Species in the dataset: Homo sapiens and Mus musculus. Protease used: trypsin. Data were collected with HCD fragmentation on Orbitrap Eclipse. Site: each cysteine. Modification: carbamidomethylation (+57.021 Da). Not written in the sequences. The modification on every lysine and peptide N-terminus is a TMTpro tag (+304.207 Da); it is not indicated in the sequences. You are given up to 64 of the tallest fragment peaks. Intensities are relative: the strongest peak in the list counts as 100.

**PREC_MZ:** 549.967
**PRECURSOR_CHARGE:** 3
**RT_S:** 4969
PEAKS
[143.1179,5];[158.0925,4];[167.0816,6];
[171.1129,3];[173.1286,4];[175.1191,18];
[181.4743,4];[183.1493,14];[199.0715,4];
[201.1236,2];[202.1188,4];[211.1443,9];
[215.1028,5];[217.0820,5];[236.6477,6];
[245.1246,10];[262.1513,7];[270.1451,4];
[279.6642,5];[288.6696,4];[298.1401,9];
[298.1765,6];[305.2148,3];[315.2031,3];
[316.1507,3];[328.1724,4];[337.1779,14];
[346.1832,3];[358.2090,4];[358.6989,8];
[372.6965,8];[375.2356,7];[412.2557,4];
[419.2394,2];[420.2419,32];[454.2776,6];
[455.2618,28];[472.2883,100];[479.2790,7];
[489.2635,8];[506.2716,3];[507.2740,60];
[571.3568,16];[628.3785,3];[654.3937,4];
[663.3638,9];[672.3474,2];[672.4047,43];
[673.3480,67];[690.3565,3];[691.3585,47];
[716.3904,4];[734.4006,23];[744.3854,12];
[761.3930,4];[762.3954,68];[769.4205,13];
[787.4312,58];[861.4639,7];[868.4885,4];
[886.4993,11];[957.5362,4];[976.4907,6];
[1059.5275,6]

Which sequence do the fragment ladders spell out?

Precursor: m/z 549.967; charge: 3+; neutral mass: 1646.879 Da.

y fragments, read from the C-terminus, starting with one water and one proton (19.018):
y1 175.1191: +156.1013 = R
y2 262.1513: +87.0322 = S
y3 375.2356: +113.0843 = L/I
y4 472.2883: +97.0527 = P
y5 571.3568: +99.0685 = V
y6 672.4047: +101.0479 = T
y7 787.4312: +115.0265 = D
y8 886.4993: +99.0681 = V
y9 957.5362: +71.0369 = A
From the last y ion to the whole peptide (MH+): 690.35 = a gap that this step does not resolve

b-ion ladder, read starting at the N-terminus, from a single proton (1.007):
b1 420.2419: +419.2346 = D with the terminal +304.21
b2 507.2740: +87.0321 = S
b4 691.3585: +184.0845 = a gap that could be P + S
b5 762.3954: +71.0369 = A
b6 861.4639: +99.0685 = V
b7 976.4907: +115.0268 = D

Partial sequence: DS[184.0845]AVDTVPLSR. Leu and Ile weigh the same, so both are written L.

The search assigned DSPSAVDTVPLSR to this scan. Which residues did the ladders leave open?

PS accounts for the 184.0845 gap (calc. 184.085).
Its calculated mass is 1646.880 Da, and the precursor gives 1646.879.

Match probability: 99%
Ion assignments:
y1 175.1191
y2 262.1513
y3 375.2356
y4 472.2883
y4^2 236.6477
y5 571.3568
y6 672.4047
y7 787.4312
y8 886.4993
y9 957.5362
b1 420.2419
b2 507.2740
b4 691.3585
b5 762.3954
b6 861.4639
b7 976.4907
y1-NH3 158.0925
y2-NH3 245.1246
y3-NH3 358.2090
y4-H2O 454.2776
y4-NH3 455.2618
y6-H2O 654.3937
y7-H2O 769.4205
y8-H2O 868.4885
b2-H2O 489.2635
b4-H2O 673.3480
b5-H2O 744.3854
b8-H2O 1059.5275
a4 663.3638
a5 734.4006
internal-AV-CO 143.1179
internal-AV 171.1129
internal-TV-CO 173.1286
internal-PL-CO 183.1493
internal-DT-H2O 199.0715
internal-TV 201.1236
internal-PL 211.1443
internal-VD 215.1028
internal-DT 217.0820
internal-VDT-H2O 298.1401
internal-TVP 298.1765
internal-VDT 316.1507
cleaved tag 305.2148